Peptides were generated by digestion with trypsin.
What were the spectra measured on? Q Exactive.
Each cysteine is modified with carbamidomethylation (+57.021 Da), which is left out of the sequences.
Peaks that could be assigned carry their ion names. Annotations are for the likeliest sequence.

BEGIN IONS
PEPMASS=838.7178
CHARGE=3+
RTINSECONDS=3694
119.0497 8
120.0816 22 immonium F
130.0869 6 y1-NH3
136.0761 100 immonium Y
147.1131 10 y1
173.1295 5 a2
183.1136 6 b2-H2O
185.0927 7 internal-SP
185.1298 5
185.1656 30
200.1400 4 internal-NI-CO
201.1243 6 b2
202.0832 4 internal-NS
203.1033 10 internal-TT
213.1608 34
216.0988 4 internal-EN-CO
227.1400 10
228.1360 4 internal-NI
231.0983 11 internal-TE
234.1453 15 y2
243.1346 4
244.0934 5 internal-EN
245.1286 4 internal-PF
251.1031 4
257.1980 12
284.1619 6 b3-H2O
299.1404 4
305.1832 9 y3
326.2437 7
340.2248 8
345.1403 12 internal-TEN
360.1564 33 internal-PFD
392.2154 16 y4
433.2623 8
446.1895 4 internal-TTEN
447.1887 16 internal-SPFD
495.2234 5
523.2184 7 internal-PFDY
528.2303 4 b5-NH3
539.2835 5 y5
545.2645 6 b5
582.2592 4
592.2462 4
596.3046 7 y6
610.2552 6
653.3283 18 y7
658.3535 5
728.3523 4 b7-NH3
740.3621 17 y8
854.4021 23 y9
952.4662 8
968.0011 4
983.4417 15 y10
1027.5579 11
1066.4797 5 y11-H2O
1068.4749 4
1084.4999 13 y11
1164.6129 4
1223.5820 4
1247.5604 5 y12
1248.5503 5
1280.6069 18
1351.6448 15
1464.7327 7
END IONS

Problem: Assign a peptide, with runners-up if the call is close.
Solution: VTTENISPFDYYTENSGGFSASK, probability 99%
Probably mixed in: VIIAGGDVDTFEEAIK [z=2] - 213.16 is b2, 326.24 is b3, 952.47 is y8, 1223.58 is y11, 1280.61 is y12, 1351.64 is y13, 1464.73 is y14